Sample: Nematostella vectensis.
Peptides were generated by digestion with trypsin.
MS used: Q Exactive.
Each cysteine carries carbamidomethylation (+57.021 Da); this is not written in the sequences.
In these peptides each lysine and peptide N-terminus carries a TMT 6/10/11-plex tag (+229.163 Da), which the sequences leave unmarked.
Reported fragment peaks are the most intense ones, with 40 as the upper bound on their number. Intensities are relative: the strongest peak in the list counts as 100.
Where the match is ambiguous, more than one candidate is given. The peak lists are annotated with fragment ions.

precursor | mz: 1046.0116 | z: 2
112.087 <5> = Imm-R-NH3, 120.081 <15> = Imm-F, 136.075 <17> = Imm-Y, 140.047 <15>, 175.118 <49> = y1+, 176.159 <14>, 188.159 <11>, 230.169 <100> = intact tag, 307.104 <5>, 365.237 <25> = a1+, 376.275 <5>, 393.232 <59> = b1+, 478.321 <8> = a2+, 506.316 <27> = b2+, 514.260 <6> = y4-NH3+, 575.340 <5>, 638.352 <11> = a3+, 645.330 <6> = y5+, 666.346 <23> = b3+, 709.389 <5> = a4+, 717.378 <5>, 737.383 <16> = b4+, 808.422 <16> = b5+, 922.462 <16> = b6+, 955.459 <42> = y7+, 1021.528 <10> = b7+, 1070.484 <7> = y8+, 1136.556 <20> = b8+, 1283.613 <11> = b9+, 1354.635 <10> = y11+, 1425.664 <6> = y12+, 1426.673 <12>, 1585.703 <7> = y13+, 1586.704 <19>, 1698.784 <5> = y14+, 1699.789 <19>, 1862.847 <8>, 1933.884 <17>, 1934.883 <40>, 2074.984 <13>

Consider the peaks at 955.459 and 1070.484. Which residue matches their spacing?
That is a gap of 115.025, so it matches aspartate (D) (residue mass 115.027).

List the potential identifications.
YLCAANVDFYNNLER
Estimated probability: 99%

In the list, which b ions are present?
b1, b2, b3, b4, b5, b6, b7, b8 and b9.

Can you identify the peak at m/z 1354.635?
You are looking at y11+ at m/z 1354.635, which corresponds to the last 11 residues (ANVDFYNNLER), charge 1+.

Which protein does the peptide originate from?
Glycogen [starch] synthase (NEMVEDRAFT_v1g164483, A7RZD4), residues 202 to 216.